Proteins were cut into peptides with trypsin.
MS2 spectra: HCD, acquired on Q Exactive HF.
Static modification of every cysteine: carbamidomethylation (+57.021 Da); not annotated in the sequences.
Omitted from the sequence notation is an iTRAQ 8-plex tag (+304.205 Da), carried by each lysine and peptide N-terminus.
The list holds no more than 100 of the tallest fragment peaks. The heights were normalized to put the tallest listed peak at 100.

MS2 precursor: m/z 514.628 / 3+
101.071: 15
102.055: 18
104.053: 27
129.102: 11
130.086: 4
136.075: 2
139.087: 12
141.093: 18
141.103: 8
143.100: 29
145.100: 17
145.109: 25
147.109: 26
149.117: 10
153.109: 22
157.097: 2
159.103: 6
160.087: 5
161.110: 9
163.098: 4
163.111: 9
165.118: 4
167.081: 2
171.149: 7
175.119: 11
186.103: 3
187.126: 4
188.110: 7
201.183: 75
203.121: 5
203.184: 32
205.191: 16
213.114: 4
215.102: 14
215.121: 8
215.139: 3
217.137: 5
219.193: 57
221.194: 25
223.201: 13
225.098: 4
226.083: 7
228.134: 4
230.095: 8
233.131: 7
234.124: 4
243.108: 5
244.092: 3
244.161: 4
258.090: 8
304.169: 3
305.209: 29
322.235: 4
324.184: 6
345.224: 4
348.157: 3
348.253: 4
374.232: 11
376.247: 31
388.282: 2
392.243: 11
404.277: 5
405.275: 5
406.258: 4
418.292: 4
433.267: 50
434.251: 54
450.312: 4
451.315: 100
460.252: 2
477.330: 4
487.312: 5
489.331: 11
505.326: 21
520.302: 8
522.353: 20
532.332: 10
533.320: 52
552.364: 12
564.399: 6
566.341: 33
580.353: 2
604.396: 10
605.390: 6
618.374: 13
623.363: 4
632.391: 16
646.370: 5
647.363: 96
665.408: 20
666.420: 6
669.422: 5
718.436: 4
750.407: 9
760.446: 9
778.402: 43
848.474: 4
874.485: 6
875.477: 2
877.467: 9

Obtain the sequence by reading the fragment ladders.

Precursor neutral mass is 1540.862 Da (m/z 514.628, charge state 3+).

y series | from C-terminus | start H2O + H+ (19.018):
y1 451.315: +432.297 = K(+304.21)
y2 566.341: +115.026 = D
y3 665.408: +99.067 = V
From the final y ion to the full peptide (MH+): 876.46 = an unassigned stretch

From a start of one proton (1.007), the b ions read from the N-terminal end:
b1 433.267: +432.260 = Q with the terminal +304.21
b2 532.332: +99.065 = V
b3 647.363: +115.031 = D
b4 778.402: +131.039 = M
b5 877.467: +99.065 = V
Delta (MH+ - H2O - last b): 646.39 = an unassigned stretch

Matched peptide: QVDMVVDK. Calculated mass: 1540.874 Da.

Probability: 99%
Identified fragments:
y1 +K 451.315
y2 +D 566.341
y3 +V 665.408
b1 +Q 433.267
b2 +V 532.332
b3 +D 647.363
b4 +M 778.402
b5 +V 877.467
y4-NH3(2+) 374.232
a1 405.275
a4 750.407
immonium Q 101.071
immonium M 104.053
intact tag 305.209